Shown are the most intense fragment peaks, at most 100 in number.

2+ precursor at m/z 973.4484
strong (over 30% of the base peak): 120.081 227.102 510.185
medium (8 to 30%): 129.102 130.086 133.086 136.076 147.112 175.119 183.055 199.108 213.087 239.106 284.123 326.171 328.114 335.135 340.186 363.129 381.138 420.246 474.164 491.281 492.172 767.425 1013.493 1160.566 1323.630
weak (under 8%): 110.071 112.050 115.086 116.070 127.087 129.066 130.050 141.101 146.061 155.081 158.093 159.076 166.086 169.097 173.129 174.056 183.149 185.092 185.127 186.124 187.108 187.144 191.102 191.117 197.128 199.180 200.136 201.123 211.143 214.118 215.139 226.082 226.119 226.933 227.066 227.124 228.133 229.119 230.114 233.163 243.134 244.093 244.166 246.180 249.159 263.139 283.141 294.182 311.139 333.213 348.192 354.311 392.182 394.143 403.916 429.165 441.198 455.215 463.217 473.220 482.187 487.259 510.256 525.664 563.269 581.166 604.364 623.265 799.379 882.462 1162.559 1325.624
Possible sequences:
#1 EN[-17.0265]GPELYFMDYLASSVK | tentative
Observed mass: 1944.882 Da
Explained peaks:
120.081,F immonium
129.102,y(1)-H2O
130.086,y(1)-NH3
136.076,Y immonium
147.112,y(1)
227.066,b(2)
246.180,y(2)
284.123,int GPE
333.213,y(3)
340.186,int PEL
348.192,int YLA
363.129,b(4)-H2O
381.138,b(4)
392.182,int DYL
394.143,int FMD
420.246,y(4)
463.217,int DYLA
482.187,a(5)
491.281,y(5)
492.172,b(5)-H2O
510.185,b(5)
604.364,y(6)
623.265,b(6)
767.425,y(7)
882.462,y(8)
1013.493,y(9)
1160.566,y(10)
1323.630,y(11)

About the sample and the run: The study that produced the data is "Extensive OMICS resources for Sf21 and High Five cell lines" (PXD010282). Organisms in this study: Spodoptera frugiperda and Trichoplusia ni. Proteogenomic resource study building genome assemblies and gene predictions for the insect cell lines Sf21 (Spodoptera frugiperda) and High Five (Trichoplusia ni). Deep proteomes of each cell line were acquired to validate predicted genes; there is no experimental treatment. Experimental condition: strain: Sf21; material: cells; extract: tryptic peptides, high pH reversed-phase prefractionated; method: MaxQuant Andromeda peak list, HCD FTMS. Digestion enzyme: trypsin. Charge deconvolution was applied to those fragments whose charge was readable.